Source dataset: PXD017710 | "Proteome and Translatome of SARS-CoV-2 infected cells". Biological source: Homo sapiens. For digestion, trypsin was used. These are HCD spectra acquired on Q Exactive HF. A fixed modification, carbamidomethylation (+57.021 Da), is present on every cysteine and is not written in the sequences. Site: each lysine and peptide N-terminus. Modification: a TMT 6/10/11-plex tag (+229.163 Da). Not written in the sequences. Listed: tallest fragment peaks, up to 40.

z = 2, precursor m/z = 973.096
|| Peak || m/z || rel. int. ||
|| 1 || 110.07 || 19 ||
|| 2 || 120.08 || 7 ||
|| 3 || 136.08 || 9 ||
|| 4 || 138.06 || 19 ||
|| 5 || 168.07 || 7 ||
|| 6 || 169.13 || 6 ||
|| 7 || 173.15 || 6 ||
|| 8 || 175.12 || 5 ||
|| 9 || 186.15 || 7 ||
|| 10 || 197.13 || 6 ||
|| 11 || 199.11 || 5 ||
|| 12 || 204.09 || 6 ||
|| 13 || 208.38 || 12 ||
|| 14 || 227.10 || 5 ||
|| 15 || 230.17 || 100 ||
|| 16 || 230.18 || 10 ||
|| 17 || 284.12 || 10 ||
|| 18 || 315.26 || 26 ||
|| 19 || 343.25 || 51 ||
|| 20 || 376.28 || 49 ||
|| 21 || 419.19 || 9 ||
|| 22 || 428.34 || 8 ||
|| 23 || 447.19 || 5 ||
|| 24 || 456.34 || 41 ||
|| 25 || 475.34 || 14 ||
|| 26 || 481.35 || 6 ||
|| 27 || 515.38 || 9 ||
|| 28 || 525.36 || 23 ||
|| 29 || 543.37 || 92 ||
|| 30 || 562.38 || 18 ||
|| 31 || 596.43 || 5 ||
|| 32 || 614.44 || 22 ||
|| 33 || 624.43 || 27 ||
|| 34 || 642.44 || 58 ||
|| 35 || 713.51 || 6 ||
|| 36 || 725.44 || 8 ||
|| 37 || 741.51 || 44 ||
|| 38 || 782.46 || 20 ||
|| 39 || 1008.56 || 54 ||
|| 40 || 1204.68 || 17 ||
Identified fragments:
ion	m/z
y1 +K	376.28
y2 +V	475.34
y3 +S	562.38
y4 +Y	725.44
y5 +G	782.46
y7 +PE	1008.56
y9 +PV	1204.68
b1 +L	343.25
b2 +L	456.34
b3 +S	543.37
b4 +V	642.44
b5 +V	741.51
b3-H2O	525.36
b4-H2O	624.43
a1	315.26
a2	428.34
a3	515.38
a4	614.44
a5	713.51
internal-VP-CO	169.13
internal-VP	197.13
internal-PE-CO	199.11
internal-PE	227.10
internal-PEG	284.12
internal-PEGY	447.19
Imm-Y	136.08
intact tag	230.17
Best candidate: LLSVVPVPEGYSVK (secure, 99%)
PTMs: only the fixed ones | Chemical formula: C86[13C]8H155N17[15N]2O24 | Matched intensity: 86% | Precursor neutral mass: 1944.177 Da